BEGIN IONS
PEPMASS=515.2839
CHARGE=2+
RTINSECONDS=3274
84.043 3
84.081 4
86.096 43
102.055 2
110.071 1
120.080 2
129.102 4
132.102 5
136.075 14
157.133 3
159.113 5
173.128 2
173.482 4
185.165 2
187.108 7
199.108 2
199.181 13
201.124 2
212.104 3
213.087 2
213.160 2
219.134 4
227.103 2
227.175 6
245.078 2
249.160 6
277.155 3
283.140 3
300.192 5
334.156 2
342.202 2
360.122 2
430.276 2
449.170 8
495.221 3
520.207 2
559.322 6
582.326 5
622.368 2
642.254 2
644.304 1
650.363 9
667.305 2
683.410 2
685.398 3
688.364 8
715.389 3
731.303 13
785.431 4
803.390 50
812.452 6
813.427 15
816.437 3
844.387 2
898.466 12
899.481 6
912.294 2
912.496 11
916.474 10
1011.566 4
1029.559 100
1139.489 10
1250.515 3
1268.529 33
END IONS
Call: LLDEERAAL, probability 98%
Modified residues: none; Calculated monoisotopic mass: 1028.5502 Da; Mass error: +2.9 ppm; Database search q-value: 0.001; Protein: Coiled-coil domain-containing protein 85C (CCDC85C, A6NKD9); Taxon: Homo sapiens
Assignments:
| m/z | ion |
|---|---|
| 84.043 | imm E-18 |
| 86.096 | imm L/I |
| 102.055 | imm E |
| 132.102 | y1 |
| 199.181 | a2 |
| 227.175 | b2 |
| 342.202 | b3 |
| 430.276 | y4 |
| 559.322 | y5 |
| 688.364 | y6 |
| 803.390 | y7 |
| 898.466 | b8 |
| 916.474 | y8 |
| 1029.559 | p |

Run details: The biological source of the sample is Homo sapiens. Sample details: run type: fraction series; strain: SK-N-MC expressing HLA-A*02:01; material: cells; health: Ewing sarcoma; treatment: untreated; extract: HLA class I peptides (bb7.2 immunoprecipitation); fraction: 8. There was no protease digestion in this experiment. The instrument used was Orbitrap Fusion.